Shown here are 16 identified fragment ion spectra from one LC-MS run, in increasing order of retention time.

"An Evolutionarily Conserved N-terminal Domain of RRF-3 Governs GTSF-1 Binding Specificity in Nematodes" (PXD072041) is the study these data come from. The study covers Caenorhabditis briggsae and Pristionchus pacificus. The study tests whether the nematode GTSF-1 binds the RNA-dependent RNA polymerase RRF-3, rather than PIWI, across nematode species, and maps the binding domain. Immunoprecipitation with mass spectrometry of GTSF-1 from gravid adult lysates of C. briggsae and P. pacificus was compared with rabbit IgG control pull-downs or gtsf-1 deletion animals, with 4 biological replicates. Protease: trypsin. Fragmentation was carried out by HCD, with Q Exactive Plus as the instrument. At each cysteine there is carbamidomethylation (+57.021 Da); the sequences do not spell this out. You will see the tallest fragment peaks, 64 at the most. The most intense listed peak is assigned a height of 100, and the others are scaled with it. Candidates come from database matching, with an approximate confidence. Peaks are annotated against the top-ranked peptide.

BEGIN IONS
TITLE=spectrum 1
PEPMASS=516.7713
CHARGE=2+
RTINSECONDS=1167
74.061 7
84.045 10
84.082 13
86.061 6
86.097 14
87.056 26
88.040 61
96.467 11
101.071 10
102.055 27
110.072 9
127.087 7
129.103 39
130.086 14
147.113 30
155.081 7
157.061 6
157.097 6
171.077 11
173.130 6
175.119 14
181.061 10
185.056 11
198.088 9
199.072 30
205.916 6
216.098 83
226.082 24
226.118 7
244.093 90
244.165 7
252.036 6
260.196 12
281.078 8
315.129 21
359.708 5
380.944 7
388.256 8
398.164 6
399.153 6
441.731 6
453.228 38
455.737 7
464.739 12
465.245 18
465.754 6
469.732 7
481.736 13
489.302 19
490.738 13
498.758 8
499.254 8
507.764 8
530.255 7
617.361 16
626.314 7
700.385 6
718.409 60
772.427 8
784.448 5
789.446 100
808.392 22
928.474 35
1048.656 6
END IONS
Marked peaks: 147.113 (y1), 260.196 (y2), 388.256 (y3), 489.302 (y4), 617.361 (y5), 718.409 (y6), 359.708 (y6++), 789.446 (y7), 244.093 (b2), 315.129 (b3), 129.103 (y1-H2O), 130.086 (y1-NH3), 226.082 (b2-H2O), 398.164 (b4-H2O), 399.153 (b4-NH3), 87.056 (a1), 216.098 (a2), 507.764 (precursor-H2O++), 74.061 (Imm-T), 84.045 (Imm-E-H2O), 84.082 (Imm-K-NH3), 86.097 (Imm-L/I), 101.071 (Imm-Q), 102.055 (Imm-E)
ID: NEATQTQIK (confidence 99%)

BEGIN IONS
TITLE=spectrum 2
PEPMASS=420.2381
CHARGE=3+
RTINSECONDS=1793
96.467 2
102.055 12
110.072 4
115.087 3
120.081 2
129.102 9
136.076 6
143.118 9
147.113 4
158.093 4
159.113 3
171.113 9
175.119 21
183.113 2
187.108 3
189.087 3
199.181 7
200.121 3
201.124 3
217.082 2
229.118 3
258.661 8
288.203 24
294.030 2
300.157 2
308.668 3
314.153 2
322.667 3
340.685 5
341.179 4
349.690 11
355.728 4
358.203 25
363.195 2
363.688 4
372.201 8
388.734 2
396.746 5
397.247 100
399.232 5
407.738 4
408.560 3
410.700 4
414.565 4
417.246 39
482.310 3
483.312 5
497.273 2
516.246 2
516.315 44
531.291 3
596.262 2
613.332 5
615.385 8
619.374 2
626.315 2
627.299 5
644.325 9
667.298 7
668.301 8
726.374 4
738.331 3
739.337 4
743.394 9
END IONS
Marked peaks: 175.119 (y1), 288.203 (y2), 417.246 (y3), 516.315 (y4), 258.661 (y4++), 615.385 (y5), 129.102 (b2++), 644.325 (b5), 322.667 (b5++), 743.394 (b6), 372.201 (b6++), 158.093 (y1-NH3), 399.232 (y3-H2O), 200.121 (y3-H2O++), 497.273 (b4-H2O), 626.315 (b5-H2O), 627.299 (b5-NH3), 314.153 (b5-NH3++), 726.374 (b6-NH3), 363.195 (b6-H2O++), 363.688 (b6-NH3++), 414.565 (precursor-NH3+++), 201.124 (EV-CO internal), 229.118 (EV internal), 102.055 (Imm-E)
ID: KKEEEVVELR (confidence 99%)

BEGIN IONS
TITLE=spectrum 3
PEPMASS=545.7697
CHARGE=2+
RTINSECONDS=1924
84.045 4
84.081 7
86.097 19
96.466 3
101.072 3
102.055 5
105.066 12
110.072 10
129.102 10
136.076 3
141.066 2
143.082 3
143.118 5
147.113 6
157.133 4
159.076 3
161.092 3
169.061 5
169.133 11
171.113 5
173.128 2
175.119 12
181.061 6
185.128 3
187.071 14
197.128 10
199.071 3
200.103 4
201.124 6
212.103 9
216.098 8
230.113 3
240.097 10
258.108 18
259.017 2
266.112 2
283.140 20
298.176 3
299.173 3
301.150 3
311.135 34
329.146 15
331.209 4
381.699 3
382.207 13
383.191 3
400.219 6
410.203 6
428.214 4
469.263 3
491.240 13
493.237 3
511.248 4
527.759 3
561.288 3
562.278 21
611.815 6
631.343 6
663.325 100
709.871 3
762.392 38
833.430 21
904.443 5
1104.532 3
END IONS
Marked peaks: 175.119 (y1), 331.209 (y3), 491.240 (y4), 562.278 (y5), 663.325 (y6), 762.392 (y7), 381.699 (y7++), 833.430 (y8), 187.071 (b2), 258.108 (b3), 329.146 (b4), 428.214 (b5), 169.061 (b2-H2O), 240.097 (b3-H2O), 311.135 (b4-H2O), 410.203 (b5-H2O), 511.248 (b6-H2O), 102.055 (a1), 159.076 (a2), 230.113 (a3), 301.150 (a4), 400.219 (a5), 143.082 (AA internal), 143.118 (AV-CO internal), 171.113 (AV internal), 173.128 (VT-CO internal), 200.103 (GAA internal), 201.124 (VT internal), 299.173 (GAAV internal), 84.045 (Imm-E-H2O)
ID: EGAAVTACGVR (confidence 99%)

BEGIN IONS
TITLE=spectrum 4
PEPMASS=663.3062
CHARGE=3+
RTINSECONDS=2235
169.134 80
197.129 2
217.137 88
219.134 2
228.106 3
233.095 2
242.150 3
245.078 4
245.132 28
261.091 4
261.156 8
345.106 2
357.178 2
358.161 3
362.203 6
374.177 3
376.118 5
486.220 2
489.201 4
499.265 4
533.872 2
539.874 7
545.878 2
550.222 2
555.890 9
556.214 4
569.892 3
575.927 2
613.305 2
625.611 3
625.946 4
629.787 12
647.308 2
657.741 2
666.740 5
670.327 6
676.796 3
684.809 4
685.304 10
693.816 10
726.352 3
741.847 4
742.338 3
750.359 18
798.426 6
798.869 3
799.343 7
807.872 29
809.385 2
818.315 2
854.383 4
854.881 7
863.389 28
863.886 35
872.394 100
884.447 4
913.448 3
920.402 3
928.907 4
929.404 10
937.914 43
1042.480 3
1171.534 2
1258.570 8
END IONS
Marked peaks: 261.156 (y2), 362.203 (y3), 499.265 (y4), 613.305 (y5), 670.327 (y6), 798.426 (y7), 913.448 (y8), 1171.534 (y10), 1258.570 (y11), 629.787 (y11++), 693.816 (y12++), 750.359 (y13++), 807.872 (y14++), 872.394 (y15++), 937.914 (y16++), 625.611 (y16+++), 245.132 (b2), 374.177 (b3), 489.201 (b4), 684.809 (y12-H2O++), 685.304 (y12-NH3++), 741.847 (y13-NH3++), 798.869 (y14-H2O++), 863.389 (y15-H2O++), 863.886 (y15-NH3++), 928.907 (y16-H2O++), 217.137 (a2), 233.095 (ME-CO internal), 242.150 (LQ internal), 245.078 (ED internal), 261.091 (ME internal), 357.178 (DLQ internal), 358.161 (EDL internal), 376.118 (MED internal), 486.220 (EDLQ internal), 625.946 (y16+++ 13C)
ID: LMEDLQSEEDKGNHTNK (confidence 99%)

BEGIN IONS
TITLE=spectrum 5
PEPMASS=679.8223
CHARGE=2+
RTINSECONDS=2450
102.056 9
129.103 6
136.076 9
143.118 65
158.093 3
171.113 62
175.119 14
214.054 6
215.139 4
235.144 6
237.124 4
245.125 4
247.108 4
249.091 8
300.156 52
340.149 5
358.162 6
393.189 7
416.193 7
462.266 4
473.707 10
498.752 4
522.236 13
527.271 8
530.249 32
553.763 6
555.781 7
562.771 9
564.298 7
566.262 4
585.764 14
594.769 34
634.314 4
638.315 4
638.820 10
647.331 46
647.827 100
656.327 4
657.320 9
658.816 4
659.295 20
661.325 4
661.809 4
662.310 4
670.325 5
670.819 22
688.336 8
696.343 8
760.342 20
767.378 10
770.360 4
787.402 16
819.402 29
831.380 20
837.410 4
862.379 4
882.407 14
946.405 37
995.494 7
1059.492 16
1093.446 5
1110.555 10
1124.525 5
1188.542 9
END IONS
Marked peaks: 175.119 (y1), 393.189 (y3), 522.236 (y4), 659.295 (y5), 760.342 (y6), 831.380 (y7), 416.193 (y7++), 946.405 (y8), 473.707 (y8++), 1059.492 (y9), 530.249 (y9++), 1188.542 (y10), 594.769 (y10++), 171.113 (b2), 300.156 (b3), 837.410 (b8), 158.093 (y1-NH3), 696.343 (y6-CH4SO), 767.378 (y7-CH4SO), 882.407 (y8-CH4SO), 995.494 (y9-CH4SO), 562.771 (y10-CH4SO++), 585.764 (y10-H2O++), 819.402 (b8-H2O), 143.118 (a2), 647.827 (precursor-CH4SO++), 670.819 (precursor-H2O++), 340.149 (ELD-H2O internal), 358.162 (ELD internal), 102.056 (Imm-E)
ID: GIELDATHEM(+15.99)AR (confidence 99%)

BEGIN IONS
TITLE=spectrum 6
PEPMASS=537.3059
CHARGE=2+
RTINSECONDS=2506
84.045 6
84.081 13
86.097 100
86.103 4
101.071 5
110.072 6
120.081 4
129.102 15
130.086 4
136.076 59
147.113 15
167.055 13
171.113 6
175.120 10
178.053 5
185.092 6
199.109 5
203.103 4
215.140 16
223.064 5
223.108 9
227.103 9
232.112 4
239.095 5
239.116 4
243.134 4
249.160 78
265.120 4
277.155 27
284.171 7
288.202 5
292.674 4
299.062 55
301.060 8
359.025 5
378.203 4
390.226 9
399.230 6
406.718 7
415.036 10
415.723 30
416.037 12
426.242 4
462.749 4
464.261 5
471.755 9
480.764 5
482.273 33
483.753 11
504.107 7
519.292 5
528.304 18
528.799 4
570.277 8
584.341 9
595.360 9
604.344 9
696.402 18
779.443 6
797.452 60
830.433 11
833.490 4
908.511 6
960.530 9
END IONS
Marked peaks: 147.113 (y1), 284.171 (y2), 482.273 (y4), 595.360 (y5), 696.402 (y6), 797.452 (y7), 399.230 (y7++), 480.764 (y8++), 277.155 (b2), 378.203 (b3), 129.102 (y1-H2O), 130.086 (y1-NH3), 464.261 (y4-H2O), 779.443 (y7-H2O), 390.226 (y7-H2O++), 471.755 (y8-H2O++), 249.160 (a2), 528.304 (precursor-H2O++), 171.113 (PT-CO internal), 185.092 (TT-H2O internal), 199.109 (PT internal), 203.103 (TT internal), 215.140 (TL internal), 239.116 (TH internal), 265.120 (YT internal), 84.081 (Imm-K-NH3), 86.097 (Imm-L/I), 110.072 (Imm-H), 136.076 (Imm-Y)
ID: LYTTLPTHK (confidence 99%)

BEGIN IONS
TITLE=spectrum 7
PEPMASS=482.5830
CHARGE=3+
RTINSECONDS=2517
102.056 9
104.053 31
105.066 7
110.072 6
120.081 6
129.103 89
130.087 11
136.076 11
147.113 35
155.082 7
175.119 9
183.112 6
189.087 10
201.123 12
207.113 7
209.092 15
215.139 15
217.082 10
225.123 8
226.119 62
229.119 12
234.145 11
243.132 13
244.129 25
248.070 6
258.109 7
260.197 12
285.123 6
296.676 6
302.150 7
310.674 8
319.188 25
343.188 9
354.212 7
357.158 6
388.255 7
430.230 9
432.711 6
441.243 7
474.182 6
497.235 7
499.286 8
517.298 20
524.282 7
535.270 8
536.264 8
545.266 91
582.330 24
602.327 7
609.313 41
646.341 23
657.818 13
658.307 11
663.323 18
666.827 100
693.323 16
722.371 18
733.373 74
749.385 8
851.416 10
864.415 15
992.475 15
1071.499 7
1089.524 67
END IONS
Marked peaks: 147.113 (y1), 260.197 (y2), 388.255 (y3), 517.298 (y4), 646.341 (y5), 733.373 (y6), 864.415 (y7), 432.711 (y7++), 992.475 (y9), 1089.524 (y10), 545.266 (y10++), 609.313 (y11++), 666.827 (y12++), 229.119 (b2), 582.330 (b6), 129.103 (y1-H2O), 130.087 (y1-NH3), 499.286 (y4-H2O), 536.264 (y10-H2O++), 657.818 (y12-H2O++), 201.123 (a2), 155.082 (PG internal), 189.087 (SE-CO internal), 217.082 (SE internal), 226.119 (PGA internal), 244.129 (DK internal), 258.109 (EQ internal), 354.212 (KPGA internal), 357.158 (PGAM internal), 474.182 (SEEQ internal), 102.056 (Imm-E), 104.053 (Imm-M)
ID: IDKPGAMSEEQLK (confidence 99%)

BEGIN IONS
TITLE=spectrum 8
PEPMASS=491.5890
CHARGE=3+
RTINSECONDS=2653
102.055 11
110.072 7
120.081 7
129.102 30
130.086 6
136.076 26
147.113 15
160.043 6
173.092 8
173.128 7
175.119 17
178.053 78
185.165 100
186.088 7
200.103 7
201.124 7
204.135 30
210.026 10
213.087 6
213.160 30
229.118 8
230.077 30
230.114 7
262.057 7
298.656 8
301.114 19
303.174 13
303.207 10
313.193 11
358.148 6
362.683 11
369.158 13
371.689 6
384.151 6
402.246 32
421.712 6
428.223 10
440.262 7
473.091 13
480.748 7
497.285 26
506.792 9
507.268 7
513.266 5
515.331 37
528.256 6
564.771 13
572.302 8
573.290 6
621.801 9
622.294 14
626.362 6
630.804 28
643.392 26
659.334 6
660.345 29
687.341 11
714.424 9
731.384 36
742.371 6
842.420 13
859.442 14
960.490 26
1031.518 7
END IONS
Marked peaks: 147.113 (y1), 204.135 (y2), 303.207 (y3), 440.262 (y4), 497.285 (y5), 660.345 (y6), 731.384 (y7), 859.442 (y8), 960.490 (y9), 480.748 (y9++), 1031.518 (y10), 573.290 (y11++), 630.804 (y12++), 687.341 (y13++), 213.160 (b2), 513.266 (b5), 742.371 (b7), 129.102 (y1-H2O), 130.086 (y1-NH3), 842.420 (y8-NH3), 421.712 (y8-NH3++), 507.268 (y10-H2O++), 564.771 (y11-NH3++), 621.801 (y12-H2O++), 622.294 (y12-NH3++), 185.165 (a2), 173.092 (AT internal), 186.088 (NA internal), 200.103 (QA internal), 201.124 (LD-CO internal), 229.118 (LD internal), 230.077 (DN internal), 230.114 (TQ internal), 301.114 (DNA internal), 110.072 (Imm-H), 136.076 (Imm-Y)
ID: VLDNATQAYGHVGK (confidence 99%)
Probably co-isolated: AKDVASSTAQLVQR, 3+, precursor 491.94. Ions: 175.119 (y1), 402.246 (y3), 515.331 (y4), 572.302 (b6), 643.392 (y5), 659.334 (b7), 714.424 (y6)

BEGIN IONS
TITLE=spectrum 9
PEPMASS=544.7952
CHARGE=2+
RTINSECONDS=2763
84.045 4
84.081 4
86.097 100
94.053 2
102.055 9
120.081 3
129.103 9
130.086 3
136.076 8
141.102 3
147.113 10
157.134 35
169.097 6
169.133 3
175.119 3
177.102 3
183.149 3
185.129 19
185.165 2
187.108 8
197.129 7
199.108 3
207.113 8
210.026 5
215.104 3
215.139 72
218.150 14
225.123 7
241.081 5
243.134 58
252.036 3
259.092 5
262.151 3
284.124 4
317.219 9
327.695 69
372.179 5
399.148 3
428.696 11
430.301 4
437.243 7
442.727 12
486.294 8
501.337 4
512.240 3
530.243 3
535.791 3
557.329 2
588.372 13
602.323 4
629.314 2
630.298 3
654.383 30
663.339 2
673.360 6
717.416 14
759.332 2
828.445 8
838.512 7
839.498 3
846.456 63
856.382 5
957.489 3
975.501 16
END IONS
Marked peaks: 147.113 (y1), 218.150 (y2), 317.219 (y3), 430.301 (y4), 501.337 (y5), 588.372 (y6), 717.416 (y7), 846.456 (y8), 975.501 (y9), 243.134 (b2), 372.179 (b3), 129.103 (y1-H2O), 130.086 (y1-NH3), 828.445 (y8-H2O), 957.489 (y9-H2O), 225.123 (b2-H2O), 215.139 (a2), 535.791 (precursor-H2O++), 157.134 (AL-CO internal), 185.129 (AL internal), 241.081 (EE-H2O internal), 259.092 (EE internal), 84.045 (Imm-E-H2O), 84.081 (Imm-K-NH3), 86.097 (Imm-L/I), 102.055 (Imm-E)
ID: LEEESALVAK (confidence 99%)

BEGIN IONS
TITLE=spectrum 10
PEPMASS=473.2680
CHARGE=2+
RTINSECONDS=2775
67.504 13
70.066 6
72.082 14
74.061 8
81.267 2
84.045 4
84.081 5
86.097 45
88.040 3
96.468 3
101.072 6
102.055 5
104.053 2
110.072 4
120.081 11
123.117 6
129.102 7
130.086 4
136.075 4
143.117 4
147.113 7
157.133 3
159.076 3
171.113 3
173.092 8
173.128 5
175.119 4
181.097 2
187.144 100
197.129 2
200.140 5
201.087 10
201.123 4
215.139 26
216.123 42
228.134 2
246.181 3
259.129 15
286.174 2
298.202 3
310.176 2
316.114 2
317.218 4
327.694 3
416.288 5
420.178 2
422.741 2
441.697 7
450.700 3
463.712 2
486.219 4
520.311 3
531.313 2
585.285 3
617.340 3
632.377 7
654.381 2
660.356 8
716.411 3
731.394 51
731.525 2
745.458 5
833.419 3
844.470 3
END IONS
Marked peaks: 147.113 (y1), 246.181 (y2), 317.218 (y3), 416.288 (y4), 531.313 (y5), 660.356 (y6), 731.394 (y7), 844.470 (y8), 422.741 (y8++), 215.139 (b2), 286.174 (b3), 129.102 (y1-H2O), 130.086 (y1-NH3), 197.129 (b2-H2O), 74.061 (a1), 187.144 (a2), 143.117 (VA-CO internal), 171.113 (VA internal), 173.092 (AE-CO internal), 201.087 (AE internal), 316.114 (AED internal), 72.082 (Imm-V), 84.045 (Imm-E-H2O), 84.081 (Imm-K-NH3), 86.097 (Imm-L/I), 88.040 (Imm-D), 102.055 (Imm-E)
ID: TLAEDVAVK (confidence 99%)

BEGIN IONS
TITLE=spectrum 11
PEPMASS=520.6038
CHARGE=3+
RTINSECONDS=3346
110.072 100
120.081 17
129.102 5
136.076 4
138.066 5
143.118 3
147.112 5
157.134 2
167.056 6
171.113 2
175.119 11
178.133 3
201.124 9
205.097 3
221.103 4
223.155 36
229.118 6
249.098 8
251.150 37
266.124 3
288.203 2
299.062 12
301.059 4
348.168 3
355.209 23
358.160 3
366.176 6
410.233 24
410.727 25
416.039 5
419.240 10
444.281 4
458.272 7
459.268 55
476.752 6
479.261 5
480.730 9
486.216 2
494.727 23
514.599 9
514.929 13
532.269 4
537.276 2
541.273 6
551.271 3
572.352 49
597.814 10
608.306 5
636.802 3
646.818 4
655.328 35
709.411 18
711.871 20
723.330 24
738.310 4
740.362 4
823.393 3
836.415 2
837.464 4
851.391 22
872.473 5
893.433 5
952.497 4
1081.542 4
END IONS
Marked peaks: 175.119 (y1), 288.203 (y2), 459.268 (y4), 572.352 (y5), 709.411 (y6), 355.209 (y6++), 837.464 (y7), 419.240 (y7++), 952.497 (y8), 476.752 (y8++), 1081.542 (y9), 541.273 (y9++), 597.814 (y10++), 655.328 (y11++), 711.871 (y12++), 251.150 (b2), 366.176 (b3), 479.261 (b4), 608.306 (b5), 723.330 (b6), 851.391 (b7), 494.727 (b8++), 551.271 (b9++), 636.802 (b11++), 410.727 (y7-NH3++), 532.269 (y9-H2O++), 646.818 (y11-NH3++), 348.168 (b3-H2O), 486.216 (b8-NH3++), 223.155 (a2), 823.393 (a7), 514.599 (precursor-H2O+++), 514.929 (precursor-NH3+++), 143.118 (LG-CO internal), 171.113 (LG internal), 201.124 (LD-CO internal), 229.118 (LD internal), 266.124 (QH internal), 358.160 (DIE internal), 110.072 (Imm-H)
ID: HLDIEDQHLGNIR (confidence 99%)

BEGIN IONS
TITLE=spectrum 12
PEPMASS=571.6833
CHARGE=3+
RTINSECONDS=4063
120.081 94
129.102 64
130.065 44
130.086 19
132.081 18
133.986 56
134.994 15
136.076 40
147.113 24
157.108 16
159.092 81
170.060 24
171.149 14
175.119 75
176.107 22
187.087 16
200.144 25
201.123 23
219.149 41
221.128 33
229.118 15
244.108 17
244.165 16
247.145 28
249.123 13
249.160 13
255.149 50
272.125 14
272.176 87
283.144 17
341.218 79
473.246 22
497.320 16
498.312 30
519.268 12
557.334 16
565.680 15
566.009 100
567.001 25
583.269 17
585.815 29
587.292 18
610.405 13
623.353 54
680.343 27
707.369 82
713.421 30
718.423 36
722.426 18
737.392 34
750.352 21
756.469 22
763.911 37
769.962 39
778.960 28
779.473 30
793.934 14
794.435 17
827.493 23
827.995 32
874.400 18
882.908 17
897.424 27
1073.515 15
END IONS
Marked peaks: 175.119 (y1), 718.423 (y6), 722.426 (y12++), 778.960 (y13++), 497.320 (b4), 249.160 (b4++), 610.405 (b5), 498.312 (b8++), 713.421 (b12++), 769.962 (b13++), 157.108 (y1-H2O), 565.680 (precursor-H2O+++), 566.009 (precursor-NH3+++), 341.218 (IVQ internal), 120.081 (Imm-F)
ID: RIVQLQTRPVSFLR (confidence 99%)

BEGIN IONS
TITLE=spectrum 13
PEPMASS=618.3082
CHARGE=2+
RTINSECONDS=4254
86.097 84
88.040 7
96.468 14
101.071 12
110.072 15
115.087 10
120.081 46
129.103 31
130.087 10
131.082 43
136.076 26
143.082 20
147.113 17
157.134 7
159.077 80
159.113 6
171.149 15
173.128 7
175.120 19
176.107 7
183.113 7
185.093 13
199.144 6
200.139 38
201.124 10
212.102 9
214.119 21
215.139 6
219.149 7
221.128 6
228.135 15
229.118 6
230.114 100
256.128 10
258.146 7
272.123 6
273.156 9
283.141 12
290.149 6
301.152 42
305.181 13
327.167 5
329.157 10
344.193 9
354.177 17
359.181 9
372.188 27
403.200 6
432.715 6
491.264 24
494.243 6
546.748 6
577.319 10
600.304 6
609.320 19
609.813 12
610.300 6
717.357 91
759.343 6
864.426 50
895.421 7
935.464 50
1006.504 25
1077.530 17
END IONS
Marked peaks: 147.113 (y1), 305.181 (y3), 491.264 (y4), 717.357 (y6), 359.181 (y6++), 864.426 (y7), 432.715 (y7++), 935.464 (y8), 1006.504 (y9), 1077.530 (y10), 159.077 (b2), 230.114 (b3), 301.152 (b4), 372.188 (b5), 129.103 (y1-H2O), 130.087 (y1-NH3), 212.102 (b3-H2O), 283.141 (b4-H2O), 354.177 (b5-H2O), 131.082 (a2), 273.156 (a4), 344.193 (a5), 115.087 (AA-CO internal), 143.082 (AA internal), 214.119 (AAA internal), 290.149 (AAF internal), 120.081 (Imm-F)
ID: SAAAAFPEWGTK (confidence 99%)

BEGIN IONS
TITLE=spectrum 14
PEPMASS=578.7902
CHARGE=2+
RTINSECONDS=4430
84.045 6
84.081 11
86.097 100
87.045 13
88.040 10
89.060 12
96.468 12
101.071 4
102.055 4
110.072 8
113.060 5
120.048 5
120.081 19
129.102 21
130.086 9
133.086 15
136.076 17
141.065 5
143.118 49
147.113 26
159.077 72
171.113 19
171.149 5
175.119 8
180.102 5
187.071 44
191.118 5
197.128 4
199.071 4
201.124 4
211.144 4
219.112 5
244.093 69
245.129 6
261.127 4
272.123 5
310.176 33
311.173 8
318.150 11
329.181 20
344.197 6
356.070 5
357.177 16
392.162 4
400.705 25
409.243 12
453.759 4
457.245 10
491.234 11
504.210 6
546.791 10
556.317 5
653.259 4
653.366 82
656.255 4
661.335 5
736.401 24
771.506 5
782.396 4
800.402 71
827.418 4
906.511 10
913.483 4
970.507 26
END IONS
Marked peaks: 147.113 (y1), 310.176 (y2), 409.243 (y3), 556.317 (y4), 653.366 (y5), 800.402 (y6), 400.705 (y6++), 913.483 (y7), 457.245 (y7++), 970.507 (y8), 187.071 (b2), 244.093 (b3), 357.177 (b4), 504.210 (b5), 129.102 (y1-H2O), 130.086 (y1-NH3), 736.401 (y6-CH4SO), 906.511 (y8-CH4SO), 88.040 (a1), 159.077 (a2), 329.181 (a4), 546.791 (precursor-CH4SO++), 143.118 (GI-CO internal), 171.113 (GI internal), 245.129 (PF internal), 261.127 (IM(+15.99) internal), 318.150 (GIM(+15.99) internal), 344.197 (PFV internal), 392.162 (M(+15.99)PF internal), 491.234 (M(+15.99)PFV internal), 84.081 (Imm-K-NH3), 86.097 (Imm-L/I), 120.081 (Imm-F), 136.076 (Imm-Y)
ID: DAGIM(+15.99)PFVYK (confidence 99%)

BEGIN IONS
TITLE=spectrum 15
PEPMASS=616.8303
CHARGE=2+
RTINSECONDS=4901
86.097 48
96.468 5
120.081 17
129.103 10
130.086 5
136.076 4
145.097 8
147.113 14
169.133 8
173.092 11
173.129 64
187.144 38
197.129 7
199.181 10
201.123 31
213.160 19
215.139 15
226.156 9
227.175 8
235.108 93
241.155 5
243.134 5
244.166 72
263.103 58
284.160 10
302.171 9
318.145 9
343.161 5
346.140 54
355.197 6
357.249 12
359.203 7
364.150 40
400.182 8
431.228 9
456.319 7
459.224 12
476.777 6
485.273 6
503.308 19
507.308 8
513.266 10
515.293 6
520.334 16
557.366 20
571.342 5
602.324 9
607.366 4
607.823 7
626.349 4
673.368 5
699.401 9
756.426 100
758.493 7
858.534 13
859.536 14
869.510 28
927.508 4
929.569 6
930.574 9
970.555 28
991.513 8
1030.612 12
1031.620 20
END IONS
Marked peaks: 147.113 (y1), 244.166 (y2), 357.249 (y3), 456.319 (y4), 571.342 (y5), 699.401 (y6), 756.426 (y7), 869.510 (y8), 970.555 (y9), 263.103 (b2), 364.150 (b3), 129.103 (y1-H2O), 130.086 (y1-NH3), 226.156 (y2-H2O), 476.777 (y9-H2O++), 346.140 (b3-H2O), 459.224 (b4-H2O), 235.108 (a2), 607.823 (precursor-H2O++), 187.144 (TI-CO internal), 197.129 (TI-H2O internal), 213.160 (VL internal), 215.139 (TI internal), 343.161 (QDV internal), 400.182 (GQDV internal), 86.097 (Imm-L/I), 120.081 (Imm-F)
ID: DFTIGQDVLPK (confidence 99%)

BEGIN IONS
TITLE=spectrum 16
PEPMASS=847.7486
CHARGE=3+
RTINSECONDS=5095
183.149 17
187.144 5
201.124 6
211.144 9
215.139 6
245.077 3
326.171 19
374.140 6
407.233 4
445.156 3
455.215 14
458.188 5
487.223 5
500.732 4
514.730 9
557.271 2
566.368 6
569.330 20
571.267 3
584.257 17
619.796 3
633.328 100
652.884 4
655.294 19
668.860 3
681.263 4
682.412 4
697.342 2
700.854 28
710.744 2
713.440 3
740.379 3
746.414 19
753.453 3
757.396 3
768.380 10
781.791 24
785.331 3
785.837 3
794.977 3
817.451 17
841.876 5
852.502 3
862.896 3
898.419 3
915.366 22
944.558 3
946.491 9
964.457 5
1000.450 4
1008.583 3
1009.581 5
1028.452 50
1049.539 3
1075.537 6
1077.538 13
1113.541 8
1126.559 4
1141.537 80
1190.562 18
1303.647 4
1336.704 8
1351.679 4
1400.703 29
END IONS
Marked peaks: 407.233 (y3), 633.328 (y5), 746.414 (y6), 817.451 (y7), 946.491 (y8), 1075.537 (y9), 1190.562 (y10), 1303.647 (y11), 1400.703 (y12), 700.854 (y12++), 757.396 (y13++), 681.263 (b5), 915.366 (b7), 458.188 (b7++), 1028.452 (b8), 514.730 (b8++), 1141.537 (b9), 571.267 (b9++), 619.796 (b10++), 1351.679 (b11), 862.896 (b14++), 898.419 (b15++), 569.330 (y5-CH4SO), 682.412 (y6-CH4SO), 753.453 (y7-CH4SO), 1126.559 (y10-CH4SO), 1336.704 (y12-CH4SO), 964.457 (b8-CH4SO), 1077.538 (b9-CH4SO), 1113.541 (a9), 183.149 (LP-CO internal), 211.144 (LP internal), 245.077 (DE internal), 326.171 (PID internal), 374.140 (PEM(+15.99) internal), 445.156 (DEEA internal), 455.215 (PIDE internal), 487.223 (IPEM(+15.99) internal), 584.257 (PIDEE internal), 655.294 (PIDEEA internal)
ID: FRDM(+15.99)DYALLPIDEEAIPEM(+15.99)IK (confidence 99%)